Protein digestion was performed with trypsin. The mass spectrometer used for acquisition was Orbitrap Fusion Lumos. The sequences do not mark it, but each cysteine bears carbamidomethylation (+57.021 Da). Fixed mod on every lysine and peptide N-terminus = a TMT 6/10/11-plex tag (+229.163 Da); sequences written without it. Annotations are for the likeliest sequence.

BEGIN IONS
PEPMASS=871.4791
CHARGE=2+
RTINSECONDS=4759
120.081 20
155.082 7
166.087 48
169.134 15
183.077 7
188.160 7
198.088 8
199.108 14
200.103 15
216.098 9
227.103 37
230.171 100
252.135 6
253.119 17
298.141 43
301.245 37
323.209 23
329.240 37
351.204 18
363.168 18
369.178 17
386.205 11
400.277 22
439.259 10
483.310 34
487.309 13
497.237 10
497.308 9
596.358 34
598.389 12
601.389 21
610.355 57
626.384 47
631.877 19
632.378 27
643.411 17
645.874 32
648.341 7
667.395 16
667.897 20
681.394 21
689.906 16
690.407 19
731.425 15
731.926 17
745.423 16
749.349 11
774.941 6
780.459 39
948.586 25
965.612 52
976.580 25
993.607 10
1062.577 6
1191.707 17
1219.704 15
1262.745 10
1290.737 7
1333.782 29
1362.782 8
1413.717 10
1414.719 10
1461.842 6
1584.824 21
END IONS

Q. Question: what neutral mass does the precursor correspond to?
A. In daltons, 1740.944, from (m/z − 1.00728) × 2.

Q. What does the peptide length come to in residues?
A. Peptide length = 15 residues.

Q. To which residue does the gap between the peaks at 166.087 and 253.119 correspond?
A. A difference of 87.032 is observed; it matches serine (S), residue mass 87.032.

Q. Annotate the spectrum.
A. y1 +F (166.087), y2 +S (253.119), y7 (749.349), y14 (1413.717), b1 +V (329.240), b2 +A (400.277), b3 +S (487.309), b4 +R (643.411), b8 (993.607), b8^2+ (497.308), b10 +PE (1219.704), b10^2+ (610.355), b11 +A (1290.737), b11^2+ (645.874), b12^2+ +A (681.394), b13^2+ +Q (745.423), y3-H2O (363.168), b4-NH3 (626.384), b6-NH3 (780.459), b7-NH3^2+ (439.259), b8-NH3 (976.580), a1 (301.245), a8 (965.612), a10 (1191.707), a11 (1262.745), internal PG (155.082), internal QS-H2O (198.088), internal PE-CO (199.108), internal AQ (200.103), internal QS (216.098), internal PE (227.103), internal PGP (252.135), internal PEA (298.141), internal PGPV (351.204), internal PEAA (369.178), internal PEAAQ (497.237), immonium F (120.081), tag ion (230.171), y14 isotope (1414.719)

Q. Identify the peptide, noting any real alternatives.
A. VASRPGPVPEAAQSF
Probability: 99%

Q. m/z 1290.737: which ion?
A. m/z 1290.737 corresponds to b11, i.e. the first 11 residues (VASRPGPVPEA), charge 1+.